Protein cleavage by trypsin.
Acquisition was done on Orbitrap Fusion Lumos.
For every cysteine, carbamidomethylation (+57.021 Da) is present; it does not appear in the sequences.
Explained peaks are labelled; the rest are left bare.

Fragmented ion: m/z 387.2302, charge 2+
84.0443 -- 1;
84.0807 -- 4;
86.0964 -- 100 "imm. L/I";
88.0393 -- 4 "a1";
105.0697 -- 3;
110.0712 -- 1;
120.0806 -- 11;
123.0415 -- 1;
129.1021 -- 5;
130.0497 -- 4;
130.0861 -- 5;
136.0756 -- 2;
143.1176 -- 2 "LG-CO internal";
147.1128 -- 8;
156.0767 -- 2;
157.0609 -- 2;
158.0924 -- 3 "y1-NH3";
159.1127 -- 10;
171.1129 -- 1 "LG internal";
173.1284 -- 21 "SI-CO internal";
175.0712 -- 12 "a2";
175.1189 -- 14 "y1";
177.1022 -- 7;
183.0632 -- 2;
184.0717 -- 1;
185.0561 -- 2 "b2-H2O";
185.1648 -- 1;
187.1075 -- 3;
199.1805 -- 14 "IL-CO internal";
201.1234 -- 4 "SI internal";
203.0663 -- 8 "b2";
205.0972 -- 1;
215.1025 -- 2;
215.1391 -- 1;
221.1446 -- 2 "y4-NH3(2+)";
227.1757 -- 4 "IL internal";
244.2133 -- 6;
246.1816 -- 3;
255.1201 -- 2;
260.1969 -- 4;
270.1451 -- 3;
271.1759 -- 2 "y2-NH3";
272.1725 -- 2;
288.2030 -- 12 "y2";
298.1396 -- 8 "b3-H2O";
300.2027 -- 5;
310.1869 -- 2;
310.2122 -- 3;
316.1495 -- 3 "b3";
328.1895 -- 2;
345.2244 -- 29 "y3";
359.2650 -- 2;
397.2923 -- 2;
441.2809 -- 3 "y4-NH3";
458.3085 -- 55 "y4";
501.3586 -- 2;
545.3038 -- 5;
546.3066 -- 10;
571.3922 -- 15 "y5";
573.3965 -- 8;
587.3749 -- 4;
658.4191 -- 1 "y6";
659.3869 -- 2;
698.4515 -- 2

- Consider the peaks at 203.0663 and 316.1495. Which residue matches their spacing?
  A gap of 113.0832 fits leucine or isoleucine (L/I), residue mass 113.0841.

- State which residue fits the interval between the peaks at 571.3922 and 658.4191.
  It works out to 87.0269, which fits serine (S) (residue mass 87.0320).

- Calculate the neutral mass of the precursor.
  Take the m/z, subtract 1.00728, multiply what remains by 2, and you get 772.446 Da.

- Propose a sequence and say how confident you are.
  DSILGLR, very high

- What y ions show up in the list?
  y1, y2, y3, y4, y5 and y6.

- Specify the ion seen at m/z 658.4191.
  The m/z 658.4191 peak is y6, meaning the last 6 residues (SILGLR), charge 1+.

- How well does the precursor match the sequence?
  Theory gives m/z 387.2294; the error is then +2.0 ppm.